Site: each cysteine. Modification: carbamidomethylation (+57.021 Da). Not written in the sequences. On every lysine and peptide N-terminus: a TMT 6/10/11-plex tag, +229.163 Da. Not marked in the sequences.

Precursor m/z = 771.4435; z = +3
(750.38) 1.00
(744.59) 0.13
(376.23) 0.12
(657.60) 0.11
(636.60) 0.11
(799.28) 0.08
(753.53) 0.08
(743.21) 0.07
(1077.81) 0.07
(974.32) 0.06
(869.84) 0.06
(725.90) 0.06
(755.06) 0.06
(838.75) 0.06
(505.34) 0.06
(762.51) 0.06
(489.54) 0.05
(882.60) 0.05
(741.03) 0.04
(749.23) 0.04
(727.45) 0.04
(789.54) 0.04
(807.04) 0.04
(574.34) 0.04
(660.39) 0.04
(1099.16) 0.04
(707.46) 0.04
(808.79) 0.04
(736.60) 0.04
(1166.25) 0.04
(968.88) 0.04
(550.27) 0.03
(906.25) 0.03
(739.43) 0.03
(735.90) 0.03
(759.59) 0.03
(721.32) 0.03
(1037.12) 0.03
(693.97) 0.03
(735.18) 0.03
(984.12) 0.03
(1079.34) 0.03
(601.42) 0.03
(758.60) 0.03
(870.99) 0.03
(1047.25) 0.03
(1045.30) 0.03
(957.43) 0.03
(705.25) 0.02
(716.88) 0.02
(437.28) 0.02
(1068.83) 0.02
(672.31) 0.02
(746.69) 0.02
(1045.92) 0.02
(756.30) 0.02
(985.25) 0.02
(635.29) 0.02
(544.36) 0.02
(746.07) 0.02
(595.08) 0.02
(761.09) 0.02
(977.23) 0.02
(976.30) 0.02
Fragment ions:
  376.23 y1 +K
  636.60 y3 +FL
  574.34 b3 +TQD
Proposed sequence: TQDEM(ox)KENIIFLK
Probability correct: 90%
Monoisotopic mass: 2311.3066 Da
Cleavages seen: 3 of 12
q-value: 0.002
Observed mass: 2311.309 Da
Order taken from the database: T1-D3, E4-I10, F11-L12

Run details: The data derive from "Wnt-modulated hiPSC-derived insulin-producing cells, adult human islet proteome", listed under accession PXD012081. Material from Homo sapiens was analysed. Sample details: run type: fraction series; material: hiPSC-derived pancreatic endocrine cells and adult pancreatic islets (mixed in TMT pool); extract: basic pH reversed-phase peptide fraction. The digest was prepared with trypsin. MS instrument: Orbitrap Fusion | fragmentation: CID. MS2 resolution: low (0.5 m/z tolerance).